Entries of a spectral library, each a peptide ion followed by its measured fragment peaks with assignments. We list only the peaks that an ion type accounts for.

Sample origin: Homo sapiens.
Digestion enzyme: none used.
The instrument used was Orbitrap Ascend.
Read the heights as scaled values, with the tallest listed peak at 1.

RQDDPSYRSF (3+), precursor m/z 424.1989
120.081 <0.08> = Imm-F
136.076 <0.11> = Imm-Y
166.087 <0.03> = y1
285.167 <0.13> = b2
383.168 <0.12> = b3-NH3
392.194 <0.04> = y3-NH3
400.194 <0.35> = b3
407.204 <0.03> = internal-SYR
409.220 <0.08> = y3
497.209 <0.05> = b4-H2O
498.193 <0.06> = b4-NH3
515.221 <1.00> = b4
572.283 <0.51> = y4
612.273 <0.04> = b5
641.306 <0.06> = y5-H2O
659.315 <0.57> = y5
681.296 <0.03> = b6-H2O
738.358 <0.21> = y6-H2O
756.369 <0.39> = y6
Confidence: very strong, 99%

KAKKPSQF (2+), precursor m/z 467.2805
120.081 <0.02> = Imm-F
166.087 <0.02> = y1
183.113 <0.01> = b2-NH3
200.140 <0.02> = b2
276.135 <0.02> = y2-H2O
277.119 <0.02> = y2-NH3
313.152 <0.01> = internal-PSQ
328.235 <0.02> = b3
358.708 <0.02> = y6-H2O++
367.714 <0.03> = y6++
403.232 <0.01> = y7++
441.246 <0.02> = internal-KPSQ
456.331 <0.03> = b4
461.207 <0.01> = y4-NH3
478.230 <0.11> = y4
606.323 <0.04> = y5
734.419 <0.12> = y6
751.446 <0.10> = b7-NH3
768.473 <0.12> = b7
787.444 <0.01> = y7-H2O
788.434 <0.02> = y7-NH3
805.458 <0.24> = y7
933.556 <1.00> = p
Confidence: very strong, 99%

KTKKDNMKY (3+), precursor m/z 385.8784
136.076 <1.00> = Imm-Y
182.081 <0.27> = y1
212.140 <0.06> = b2-H2O
230.078 <0.06> = internal-DN
230.150 <0.20> = b2
260.144 <0.05> = internal-MK
310.177 <0.16> = y2
414.725 <0.04> = b7-H2O++
415.217 <0.06> = b7-NH3++
441.215 <0.04> = y3
455.230 <0.03> = y7-NH3++
473.274 <0.04> = internal-TKKD
487.777 <0.03> = b8++
489.213 <0.04> = internal-KDNM
555.260 <0.05> = y4
670.290 <0.09> = y5
781.359 <0.05> = y6-NH3
798.382 <0.37> = y6
829.425 <0.14> = b7-NH3
846.450 <0.60> = b7
926.477 <0.19> = y7
957.522 <0.14> = b8-NH3
1010.505 <0.14> = y8-NH3
1027.523 <0.80> = y8
Confidence: very strong, 99%

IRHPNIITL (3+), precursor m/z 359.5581
110.071 <0.02> = Imm-H
132.102 <0.06> = y1
184.108 <0.01> = internal-PN-CO
212.103 <0.07> = internal-PN
215.139 <0.03> = y2-H2O
233.150 <0.03> = y2
253.166 <0.05> = b2-NH3
270.193 <0.04> = b2
325.189 <0.03> = internal-PNI
390.226 <0.01> = b3-NH3
407.252 <0.17> = b3
464.280 <0.02> = b8-H2O++
590.348 <0.22> = a5
601.321 <0.01> = b5-NH3
618.348 <1.00> = b5
703.437 <0.46> = a6
731.431 <0.51> = b6
816.523 <0.04> = a7
844.514 <0.03> = b7
Confidence: very strong, 99%

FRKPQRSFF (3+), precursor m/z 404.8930
120.081 <0.85> = Imm-F
166.086 <0.09> = y1
287.151 <0.05> = b2-NH3
304.176 <0.03> = b2
391.205 <0.03> = y6++
432.270 <0.03> = b3
441.757 <0.05> = b7-H2O++
442.248 <0.05> = b7-NH3++
556.289 <0.03> = y4
781.397 <0.03> = y6
872.521 <0.07> = a7
900.516 <0.05> = b7
1019.588 <0.73> = a8
1047.582 <0.14> = b8
1065.595 <0.75> = y8
1212.665 <1.00> = p
Confidence: very strong, 99%